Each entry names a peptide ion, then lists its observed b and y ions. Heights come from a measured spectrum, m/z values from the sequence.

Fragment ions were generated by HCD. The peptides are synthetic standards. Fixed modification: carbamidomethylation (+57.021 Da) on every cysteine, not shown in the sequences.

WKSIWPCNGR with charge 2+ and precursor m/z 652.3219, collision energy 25
mz: 175.119, int: 39 y1
mz: 232.140, int: 17 y2
mz: 315.182, int: 309 b2
mz: 402.214, int: 84 b3
mz: 506.214, int: 25 y4
mz: 515.298, int: 118 b4
mz: 559.282, int: 157 y9²⁺
mz: 603.267, int: 589 y5
mz: 701.377, int: 171 b5
mz: 789.346, int: 415 y6
mz: 902.430, int: 147 y7
mz: 989.462, int: 999 y8

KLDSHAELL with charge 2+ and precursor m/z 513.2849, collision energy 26
mz: 132.102, int: 106 y1
mz: 245.186, int: 293 y2
mz: 291.156, int: 30 b5²⁺
mz: 326.674, int: 34 b6²⁺
mz: 357.213, int: 37 b3
mz: 391.196, int: 673 b7²⁺
mz: 445.266, int: 32 y4
mz: 447.738, int: 999 b8²⁺
mz: 581.304, int: 74 b5
mz: 652.341, int: 62 b6
mz: 669.357, int: 41 y6
mz: 781.384, int: 474 b7
mz: 784.384, int: 92 y7
mz: 894.468, int: 164 b8
mz: 897.468, int: 112 y8

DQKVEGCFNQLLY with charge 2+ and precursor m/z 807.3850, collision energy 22
mz: 182.081, int: 110 y1
mz: 244.093, int: 85 b2
mz: 295.165, int: 464 y2
mz: 372.188, int: 81 b3
mz: 408.249, int: 59 y3
mz: 471.256, int: 218 b4
mz: 536.308, int: 34 y4
mz: 539.735, int: 18 b9²⁺
mz: 600.299, int: 222 b5
mz: 603.764, int: 490 b10²⁺
mz: 650.351, int: 38 y5
mz: 657.320, int: 45 b6
mz: 660.306, int: 999 b11²⁺
mz: 685.842, int: 23 y11²⁺
mz: 716.848, int: 997 b12²⁺
mz: 797.419, int: 50 y6
mz: 817.351, int: 115 b7
mz: 957.450, int: 17 y7
mz: 964.419, int: 74 b8
mz: 1014.471, int: 73 y8
mz: 1078.462, int: 53 b9
mz: 1143.514, int: 49 y9
mz: 1206.521, int: 98 b10
mz: 1242.582, int: 17 y10
mz: 1319.605, int: 169 b11

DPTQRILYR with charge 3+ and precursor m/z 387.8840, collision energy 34
mz: 169.595, int: 1 y2²⁺
mz: 175.119, int: 157 y1
mz: 213.087, int: 35 b2
mz: 226.137, int: 4 y3²⁺
mz: 299.651, int: 6 b5²⁺
mz: 314.135, int: 6 b3
mz: 338.182, int: 181 y2
mz: 356.193, int: 27 b6²⁺
mz: 360.729, int: 74 y5²⁺
mz: 424.759, int: 326 y6²⁺
mz: 451.266, int: 149 y3
mz: 475.283, int: 999 y7²⁺
mz: 523.809, int: 139 y8²⁺
mz: 564.350, int: 69 y4
mz: 598.294, int: 5 b5
mz: 720.452, int: 2 y5
mz: 848.510, int: 2 y6

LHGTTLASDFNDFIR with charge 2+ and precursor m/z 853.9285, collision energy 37
mz: 175.119, int: 495 y1
mz: 251.150, int: 999 b2
mz: 288.203, int: 66 y2
mz: 308.172, int: 230 b3
mz: 391.214, int: 41 b8²⁺
mz: 409.219, int: 44 b4
mz: 435.271, int: 412 y3
mz: 550.298, int: 58 y4
mz: 811.410, int: 467 y6
mz: 926.437, int: 80 y7
mz: 1013.469, int: 179 y8
mz: 1084.506, int: 319 y9
mz: 1197.590, int: 187 y10
mz: 1298.638, int: 108 y11
mz: 1399.685, int: 60 y12
mz: 1456.707, int: 337 y13

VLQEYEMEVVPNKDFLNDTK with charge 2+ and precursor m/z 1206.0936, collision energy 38
mz: 147.113, int: 100 y1
mz: 213.160, int: 284 b2
mz: 248.160, int: 414 y2
mz: 341.218, int: 438 b3
mz: 363.187, int: 117 y3
mz: 470.261, int: 341 b4
mz: 477.230, int: 322 y4
mz: 590.314, int: 337 y5
mz: 633.324, int: 113 b5
mz: 737.383, int: 439 y6
mz: 762.367, int: 121 b6
mz: 852.410, int: 310 y7
mz: 893.407, int: 33 b7
mz: 980.505, int: 158 y8
mz: 1022.450, int: 86 b8
mz: 1094.548, int: 120 y9
mz: 1156.559, int: 66 y19²⁺
mz: 1191.600, int: 999 y10
mz: 1290.669, int: 204 y11
mz: 1389.737, int: 60 y12
mz: 1518.780, int: 33 y13

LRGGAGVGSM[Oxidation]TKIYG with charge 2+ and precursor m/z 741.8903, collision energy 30
mz: 239.103, int: 70 y2
mz: 270.192, int: 37 b2
mz: 352.187, int: 37 y3
mz: 384.235, int: 31 b4
mz: 455.272, int: 40 b5
mz: 480.282, int: 43 y4
mz: 502.253, int: 48 b11²⁺
mz: 512.294, int: 31 b6
mz: 566.301, int: 324 b12²⁺
mz: 611.362, int: 167 b7
mz: 622.843, int: 999 b13²⁺
mz: 668.384, int: 72 b8
mz: 704.374, int: 286 b14²⁺
mz: 755.416, int: 66 b9
mz: 902.451, int: 163 b10
mz: 1003.499, int: 223 b11
mz: 1131.594, int: 94 b12

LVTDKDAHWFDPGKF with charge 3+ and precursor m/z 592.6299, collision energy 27
mz: 166.086, int: 185 y1
mz: 213.160, int: 269 b2
mz: 294.181, int: 101 y2
mz: 314.207, int: 17 b3
mz: 351.203, int: 33 y3
mz: 429.234, int: 14 b4
mz: 440.730, int: 94 b8²⁺
mz: 448.255, int: 999 y4
mz: 448.719, int: 24 y7²⁺
mz: 533.769, int: 93 b9²⁺
mz: 552.767, int: 93 y9²⁺
mz: 557.329, int: 20 b5
mz: 563.282, int: 52 y5
mz: 607.304, int: 25 b10²⁺
mz: 610.280, int: 17 y10²⁺
mz: 664.817, int: 828 b11²⁺
mz: 672.356, int: 126 b6
mz: 674.328, int: 39 y11²⁺
mz: 710.351, int: 76 y6
mz: 731.841, int: 43 y12²⁺
mz: 741.854, int: 195 b13²⁺
mz: 743.393, int: 35 b7
mz: 782.365, int: 607 y13²⁺
mz: 805.902, int: 73 b14²⁺
mz: 831.899, int: 65 y14²⁺
mz: 880.452, int: 109 b8
mz: 896.430, int: 87 y7
mz: 1213.600, int: 13 b10
mz: 1328.627, int: 22 b11

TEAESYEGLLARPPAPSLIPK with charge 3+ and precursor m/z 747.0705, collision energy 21
mz: 147.113, int: 4 y1
mz: 231.098, int: 837 b2
mz: 244.166, int: 151 y2
mz: 302.135, int: 265 b3
mz: 357.250, int: 7 y3
mz: 431.177, int: 197 b4
mz: 460.284, int: 57 y9²⁺
mz: 518.209, int: 67 b5
mz: 538.335, int: 99 y10²⁺
mz: 573.853, int: 133 y11²⁺
mz: 630.395, int: 167 y12²⁺
mz: 654.419, int: 12 y6
mz: 660.825, int: 178 b12²⁺
mz: 681.273, int: 41 b6
mz: 686.937, int: 38 y13²⁺
mz: 709.352, int: 10 b13²⁺
mz: 715.448, int: 314 y14²⁺
mz: 779.969, int: 280 y15²⁺
mz: 810.315, int: 46 b7
mz: 822.508, int: 13 y8
mz: 861.501, int: 254 y16²⁺
mz: 867.337, int: 10 b8
mz: 905.017, int: 526 y17²⁺
mz: 919.561, int: 134 y9
mz: 941.981, int: 7 b18²⁺
mz: 969.538, int: 335 y18²⁺
mz: 980.421, int: 30 b9
mz: 998.523, int: 12 b19²⁺
mz: 1005.057, int: 999 y19²⁺
mz: 1069.578, int: 13 y20²⁺
mz: 1093.505, int: 14 b10
mz: 1164.542, int: 13 b11
mz: 1320.643, int: 16 b12

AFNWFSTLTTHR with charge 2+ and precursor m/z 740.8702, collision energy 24
mz: 175.119, int: 113 y1
mz: 219.113, int: 129 b2
mz: 312.178, int: 77 y2
mz: 333.156, int: 391 b3
mz: 413.226, int: 121 y3
mz: 514.273, int: 263 y4
mz: 519.235, int: 215 b4
mz: 574.796, int: 106 y9²⁺
mz: 627.357, int: 128 y5
mz: 631.817, int: 639 y10²⁺
mz: 666.303, int: 89 b5
mz: 705.352, int: 111 y11²⁺
mz: 728.405, int: 209 y6
mz: 815.437, int: 843 y7
mz: 962.505, int: 999 y8
mz: 1148.585, int: 317 y9
mz: 1262.628, int: 144 y10

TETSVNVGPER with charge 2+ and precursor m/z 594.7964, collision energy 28
mz: 175.119, int: 104 y1
mz: 231.098, int: 898 b2
mz: 332.145, int: 181 b3
mz: 385.711, int: 64 y7²⁺
mz: 401.214, int: 184 y3
mz: 419.177, int: 85 b4
mz: 429.227, int: 29 y8²⁺
mz: 458.236, int: 938 y4
mz: 479.751, int: 176 y9²⁺
mz: 518.246, int: 62 b5
mz: 544.273, int: 33 y10²⁺
mz: 557.304, int: 243 y5
mz: 632.289, int: 52 b6
mz: 671.347, int: 767 y6
mz: 731.357, int: 104 b7
mz: 770.416, int: 367 y7
mz: 857.448, int: 491 y8
mz: 958.495, int: 999 y9

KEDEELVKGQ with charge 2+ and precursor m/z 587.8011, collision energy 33
mz: 147.076, int: 999 y1
mz: 204.098, int: 411 y2
mz: 258.145, int: 124 b2
mz: 332.193, int: 739 y3
mz: 373.172, int: 152 b3
mz: 431.261, int: 179 y4
mz: 459.232, int: 19 y8²⁺
mz: 486.256, int: 33 b8²⁺
mz: 502.214, int: 55 b4
mz: 514.767, int: 224 b9²⁺
mz: 544.345, int: 91 y5
mz: 631.257, int: 90 b5
mz: 673.388, int: 76 y6
mz: 744.341, int: 245 b6
mz: 802.430, int: 83 y7
mz: 843.409, int: 507 b7
mz: 917.457, int: 244 y8
mz: 971.504, int: 126 b8
mz: 1028.526, int: 142 b9
mz: 1046.500, int: 199 y9

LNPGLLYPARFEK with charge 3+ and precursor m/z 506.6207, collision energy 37
mz: 147.113, int: 60 y1
mz: 228.134, int: 225 b2
mz: 276.155, int: 10 y2
mz: 374.211, int: 210 y6²⁺
mz: 382.208, int: 9 b4
mz: 423.224, int: 22 y3
mz: 455.743, int: 104 y7²⁺
mz: 495.293, int: 9 b5
mz: 512.285, int: 30 y8²⁺
mz: 568.827, int: 16 y9²⁺
mz: 579.325, int: 29 y4
mz: 597.338, int: 49 y10²⁺
mz: 645.864, int: 37 y11²⁺
mz: 650.362, int: 77 y5
mz: 747.415, int: 999 y6
mz: 771.440, int: 5 b7
mz: 868.493, int: 6 b8
mz: 910.478, int: 443 y7
mz: 1023.562, int: 211 y8
mz: 1136.646, int: 51 y9
mz: 1193.668, int: 98 y10

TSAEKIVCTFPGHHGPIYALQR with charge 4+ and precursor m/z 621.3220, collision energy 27
mz: 175.119, int: 37 y1
mz: 189.087, int: 133 b2
mz: 365.211, int: 28 b7²⁺
mz: 389.167, int: 21 b4
mz: 416.262, int: 36 y3
mz: 445.226, int: 28 b8²⁺
mz: 449.242, int: 152 y12³⁺
mz: 487.299, int: 46 y4
mz: 495.750, int: 23 b9²⁺
mz: 498.265, int: 52 y13³⁺
mz: 517.262, int: 19 b5
mz: 527.793, int: 79 y9²⁺
mz: 585.291, int: 31 y15³⁺
mz: 596.323, int: 64 y10²⁺
mz: 611.642, int: 43 b17³⁺
mz: 624.833, int: 32 y11²⁺
mz: 630.346, int: 55 b6
mz: 650.362, int: 92 y5
mz: 673.360, int: 999 y12²⁺
mz: 714.851, int: 20 b13²⁺
mz: 729.414, int: 71 b7
mz: 741.721, int: 32 y19³⁺
mz: 746.894, int: 134 y13²⁺
mz: 765.400, int: 433 y20³⁺
mz: 783.380, int: 31 b14²⁺
mz: 794.411, int: 334 y21³⁺
mz: 797.418, int: 115 y14²⁺
mz: 860.499, int: 54 y7
mz: 877.433, int: 123 y15²⁺
mz: 889.445, int: 44 b8
mz: 916.959, int: 33 b17²⁺
mz: 917.520, int: 117 y8
mz: 926.967, int: 131 y16²⁺
mz: 983.509, int: 61 y17²⁺
mz: 990.492, int: 109 b9
mz: 1054.579, int: 61 y9
mz: 1137.561, int: 19 b10